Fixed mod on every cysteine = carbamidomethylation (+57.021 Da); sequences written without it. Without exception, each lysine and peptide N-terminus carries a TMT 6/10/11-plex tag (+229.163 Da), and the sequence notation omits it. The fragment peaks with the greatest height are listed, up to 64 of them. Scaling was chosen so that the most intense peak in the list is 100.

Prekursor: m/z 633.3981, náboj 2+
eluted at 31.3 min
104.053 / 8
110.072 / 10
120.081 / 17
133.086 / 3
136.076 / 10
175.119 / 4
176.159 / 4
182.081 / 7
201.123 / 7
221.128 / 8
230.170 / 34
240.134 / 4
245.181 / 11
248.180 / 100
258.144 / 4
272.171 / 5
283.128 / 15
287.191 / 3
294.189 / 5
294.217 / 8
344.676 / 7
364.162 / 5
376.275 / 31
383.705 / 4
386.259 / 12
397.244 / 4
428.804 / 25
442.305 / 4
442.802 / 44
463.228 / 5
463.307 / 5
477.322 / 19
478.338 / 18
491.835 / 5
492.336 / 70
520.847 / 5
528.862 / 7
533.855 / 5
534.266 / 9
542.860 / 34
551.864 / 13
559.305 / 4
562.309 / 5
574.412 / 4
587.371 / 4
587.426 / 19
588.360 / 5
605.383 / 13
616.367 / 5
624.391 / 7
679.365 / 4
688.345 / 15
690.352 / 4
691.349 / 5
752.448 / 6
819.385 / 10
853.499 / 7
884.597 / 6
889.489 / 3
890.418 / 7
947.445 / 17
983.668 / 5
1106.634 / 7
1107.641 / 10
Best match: KPSIVTY
Probability: 0.70
Marked peaks:
492.336	b5^2
442.802	b4^2
542.860	b6^2
230.170	whole tag
587.426	b1
283.128	y2
136.076	imm Y
624.391	prec-H2O^2
182.081	y1
884.597	b4
983.668	b5
533.855	b6-H2O^2
679.365	y6
397.244	internal PSIV

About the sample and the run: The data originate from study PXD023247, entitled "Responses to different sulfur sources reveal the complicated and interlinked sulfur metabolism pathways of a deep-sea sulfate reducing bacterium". The sample material stems from Oceanidesulfovibrio marinus. The sample: run type: fraction series; strain: CS1; material: cells. Digestion: trypsin. The measurements used Q Exactive Plus as the mass spectrometer and HCD for fragmentation.